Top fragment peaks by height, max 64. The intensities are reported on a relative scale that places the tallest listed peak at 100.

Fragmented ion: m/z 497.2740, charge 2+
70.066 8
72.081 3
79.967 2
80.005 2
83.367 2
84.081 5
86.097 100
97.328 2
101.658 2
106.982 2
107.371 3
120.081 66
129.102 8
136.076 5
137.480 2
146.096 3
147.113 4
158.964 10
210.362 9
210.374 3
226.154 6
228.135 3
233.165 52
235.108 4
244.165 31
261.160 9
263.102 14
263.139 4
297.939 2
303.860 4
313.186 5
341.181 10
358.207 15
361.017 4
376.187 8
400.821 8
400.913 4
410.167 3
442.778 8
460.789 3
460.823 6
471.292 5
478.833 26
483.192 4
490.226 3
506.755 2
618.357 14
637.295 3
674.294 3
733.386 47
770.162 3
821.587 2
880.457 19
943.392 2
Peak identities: 70.07 imm P; 84.08 imm K-NH3; 86.10 imm L/I; 120.08 imm F; 129.10 y1-H2O; 147.11 y1; 226.15 y2-H2O; 228.14 int IN; 233.17 a2; 235.11 int FD-CO; 244.17 y2; 261.16 b2; 263.10 int FD; 341.18 y3-NH3; 358.21 y3; 376.19 b3; 410.17 int FDF; 471.29 y4; 490.23 int DFIN; 618.36 y5; 733.39 y6; 880.46 y7
Ranking:
1. LFDFINPK	0.99
Elemental formula: C49H72N10O12; Theoretical neutral mass: 992.5331 Da; Error: +0.3 ppm; Backbone bonds with an ion: 7 of 7; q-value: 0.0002; Protein: ATP-binding protein (NCAV_1017, A0A2K5ARH3); Position in protein: 284-291; Order not shown by the fragments: none

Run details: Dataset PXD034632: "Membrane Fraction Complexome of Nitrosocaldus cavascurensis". In terms of species, the sample is from Candidatus Nitrosocaldus cavascurensis. Recorded for this sample: material: cell membrane fraction; medium: freshwater medium with 1 mM ammonium chloride and 1 mM pyruvate; setting: bioreactor batch culture at 68 °C, pH 7.0; extract: n-dodecyl-beta-D-maltoside solubilized membrane proteins, blue-native PAGE gel bands. Cleaved with trypsin. What were the spectra measured on? Q Exactive HF. The software merged each recognised isotope cluster into one peak at charge 1.